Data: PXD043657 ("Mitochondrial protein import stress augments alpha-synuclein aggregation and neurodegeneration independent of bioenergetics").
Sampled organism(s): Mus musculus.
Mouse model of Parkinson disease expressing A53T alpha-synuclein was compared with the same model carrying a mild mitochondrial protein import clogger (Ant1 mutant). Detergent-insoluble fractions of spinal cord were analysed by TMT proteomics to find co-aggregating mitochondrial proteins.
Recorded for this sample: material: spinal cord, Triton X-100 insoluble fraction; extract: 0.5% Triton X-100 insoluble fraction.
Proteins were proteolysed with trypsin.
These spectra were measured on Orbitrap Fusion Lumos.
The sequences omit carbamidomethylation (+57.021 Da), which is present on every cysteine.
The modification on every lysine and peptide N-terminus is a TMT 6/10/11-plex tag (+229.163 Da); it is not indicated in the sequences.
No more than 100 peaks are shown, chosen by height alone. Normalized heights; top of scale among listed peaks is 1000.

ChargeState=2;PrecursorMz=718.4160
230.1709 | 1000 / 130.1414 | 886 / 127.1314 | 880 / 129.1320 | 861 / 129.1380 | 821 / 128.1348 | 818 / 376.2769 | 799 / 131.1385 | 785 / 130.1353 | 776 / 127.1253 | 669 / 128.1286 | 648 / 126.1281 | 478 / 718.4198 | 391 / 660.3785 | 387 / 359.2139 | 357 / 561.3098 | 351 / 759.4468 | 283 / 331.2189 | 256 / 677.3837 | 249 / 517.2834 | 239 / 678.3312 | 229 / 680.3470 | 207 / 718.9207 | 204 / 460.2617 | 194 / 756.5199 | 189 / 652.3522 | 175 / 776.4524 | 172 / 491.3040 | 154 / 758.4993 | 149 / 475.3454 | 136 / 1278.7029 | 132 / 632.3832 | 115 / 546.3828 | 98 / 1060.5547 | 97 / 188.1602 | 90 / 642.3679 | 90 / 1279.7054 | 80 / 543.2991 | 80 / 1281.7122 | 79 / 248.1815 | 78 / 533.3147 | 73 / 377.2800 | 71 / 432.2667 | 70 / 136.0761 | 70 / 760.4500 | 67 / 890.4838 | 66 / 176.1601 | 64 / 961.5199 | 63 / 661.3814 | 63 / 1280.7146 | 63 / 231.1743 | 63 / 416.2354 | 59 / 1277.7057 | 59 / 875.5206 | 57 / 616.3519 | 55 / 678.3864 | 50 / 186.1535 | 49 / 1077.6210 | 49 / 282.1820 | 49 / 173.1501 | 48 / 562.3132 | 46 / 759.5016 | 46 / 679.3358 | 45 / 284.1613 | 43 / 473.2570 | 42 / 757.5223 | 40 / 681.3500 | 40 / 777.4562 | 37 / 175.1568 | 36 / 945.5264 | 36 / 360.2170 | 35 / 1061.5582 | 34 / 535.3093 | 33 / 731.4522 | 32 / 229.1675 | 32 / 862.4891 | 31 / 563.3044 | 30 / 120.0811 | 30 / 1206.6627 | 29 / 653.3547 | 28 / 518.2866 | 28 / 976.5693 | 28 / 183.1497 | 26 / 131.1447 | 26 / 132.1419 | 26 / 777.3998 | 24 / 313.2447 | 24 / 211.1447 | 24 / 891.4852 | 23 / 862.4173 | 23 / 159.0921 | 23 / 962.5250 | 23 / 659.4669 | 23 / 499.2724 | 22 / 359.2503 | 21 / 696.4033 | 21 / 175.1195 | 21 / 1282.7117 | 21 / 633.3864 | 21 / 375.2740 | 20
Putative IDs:
* ETTVVWDK [confident]
Modified residues: only the fixed ones | Calculated mass: 1434.8124 Da | Cleavages seen: 7 of 7 | Measured neutral mass: 1434.817 Da
Fragment matches:
reporter ion	126.1281
reporter ion	127.1253
reporter ion	127.1314
reporter ion	128.1286
reporter ion	128.1348
reporter ion	129.1320
reporter ion	129.1380
reporter ion	130.1353
reporter ion	130.1414
reporter ion	131.1385
reporter ion	131.1447
reporter ion iso1	132.1419
immonium W	159.0921
whole tag	230.1709
whole tag iso1	231.1743
a1	331.2189
b1	359.2139
y1-NH3	359.2503
b1 iso1	360.2170
y1	376.2769
y1 iso1	377.2800
a2	432.2667
b2	460.2617
y2	491.3040
a3	533.3147
b3-H2O	543.2991
b3	561.3098
b3 iso1	562.3132
a4	632.3832
a4 iso1	633.3864
b4-H2O	642.3679
b4	660.3785
b4 iso1	661.3814
y3	677.3837
y3 iso1	678.3864
p^2	718.4198
p^2 iso1	718.9207
a5	731.4522
b5	759.4468
b5 iso1	760.4500
y4	776.4524
y4 iso1	777.4562
y5	875.5206
b6	945.5264
y6	976.5693
b7	1060.5547
b7 iso1	1061.5582
y7	1077.6210
Looks chimeric with: ETGYPLAVK/2 at m/z 718.43, with y2 475.3454, b3 517.2834, y3 546.3828, y4 659.4669, b4 680.3470, y5 756.5199, b5 777.3998, b6 890.4838, b7 961.5199